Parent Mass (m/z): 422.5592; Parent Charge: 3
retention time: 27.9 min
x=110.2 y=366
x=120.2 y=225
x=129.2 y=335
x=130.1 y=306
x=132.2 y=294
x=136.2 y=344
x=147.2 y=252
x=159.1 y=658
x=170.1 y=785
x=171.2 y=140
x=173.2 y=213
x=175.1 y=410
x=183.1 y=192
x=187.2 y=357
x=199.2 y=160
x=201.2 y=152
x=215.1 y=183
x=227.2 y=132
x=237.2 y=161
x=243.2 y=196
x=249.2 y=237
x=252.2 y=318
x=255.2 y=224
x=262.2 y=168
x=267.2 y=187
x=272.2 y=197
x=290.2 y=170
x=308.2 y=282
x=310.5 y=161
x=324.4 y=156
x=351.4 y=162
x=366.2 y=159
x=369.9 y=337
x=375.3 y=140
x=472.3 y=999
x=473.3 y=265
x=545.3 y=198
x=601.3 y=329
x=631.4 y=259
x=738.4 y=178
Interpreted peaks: {"y(1)": 175.1, "y(2)": 262.2, "y(3)": 375.3, "y(4)": 472.3, "y(5)": 601.3, "y(6)": 738.4, "y(6)^2+": 369.9, "b(5)-H2O^2+": 324.4, "a(2)": 272.2, "imm H": 110.2, "imm W": 159.1, "y(4) 13C": 473.3}
Proposed sequence: WLEVHEPLSR - 0.99
Mods: none; Precursor mass error: -0.5 ppm; Share of listed intensity explained: 38%; Backbone bonds with an ion: 6 of 9; Organism: Escherichia coli; Order not fixed by the main ion series: W1-V4

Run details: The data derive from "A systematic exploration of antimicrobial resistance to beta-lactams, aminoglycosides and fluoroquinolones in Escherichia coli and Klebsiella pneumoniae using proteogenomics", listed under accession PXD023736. The sample material stems from Escherichia coli. Overnight Mueller-Hinton II broth cultures pelleted; lysis in deoxycholate buffer with heat and sonication, reduction, alkylation, acetone precipitation, trypsin digestion; nano-LC C18 90-min gradient, Orbitrap Fusion Lumos DDA, HCD with ion trap MS/MS. The sample: material: cell pellet; medium: Mueller-Hinton II broth; time: overnight culture. The digest was prepared with trypsin. MS/MS on Orbitrap Fusion Lumos, fragmentation by HCD. Fragment masses are of low resolution, good to about 0.5 m/z.